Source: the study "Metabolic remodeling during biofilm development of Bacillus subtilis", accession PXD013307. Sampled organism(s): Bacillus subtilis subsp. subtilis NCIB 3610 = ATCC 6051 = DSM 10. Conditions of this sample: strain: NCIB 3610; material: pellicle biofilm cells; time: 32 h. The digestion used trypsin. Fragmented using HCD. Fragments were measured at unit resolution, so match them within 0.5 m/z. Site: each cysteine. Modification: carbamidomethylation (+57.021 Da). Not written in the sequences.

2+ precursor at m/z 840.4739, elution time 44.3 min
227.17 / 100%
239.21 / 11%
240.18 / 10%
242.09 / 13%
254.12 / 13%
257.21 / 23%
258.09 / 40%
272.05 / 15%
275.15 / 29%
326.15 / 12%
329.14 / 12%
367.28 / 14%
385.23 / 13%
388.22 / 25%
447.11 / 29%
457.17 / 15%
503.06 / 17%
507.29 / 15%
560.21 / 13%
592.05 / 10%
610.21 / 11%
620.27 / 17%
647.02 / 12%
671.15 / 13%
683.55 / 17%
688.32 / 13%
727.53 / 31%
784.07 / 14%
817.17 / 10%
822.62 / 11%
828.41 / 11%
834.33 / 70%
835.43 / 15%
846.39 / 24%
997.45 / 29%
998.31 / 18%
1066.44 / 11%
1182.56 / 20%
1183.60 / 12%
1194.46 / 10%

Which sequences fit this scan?
LLLGTGKYPSFDIQK (confidence 99%)

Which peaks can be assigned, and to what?
227.17 [b(2)] | 257.21 [y(2)-18] | 258.09 [y(2)-17] | 275.15 [y(2)] | 388.22 [y(3)] | 592.05 [y(10)^2] | 647.02 [b(12)^2] | 727.53 [y(13)^2] | 784.07 [y(14)^2] | 828.41 [b(8)-18] | 834.33 [y(7)] | 835.43 [y(7) isotope] | 846.39 [b(8)] | 997.45 [y(8)] | 998.31 [y(8) isotope] | 1182.56 [y(10)] | 1183.60 [y(10) isotope]

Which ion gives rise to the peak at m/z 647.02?
Peak m/z 647.02 -> b(12)^2: the first 12 residues (LLLGTGKYPSFD), charge 2+.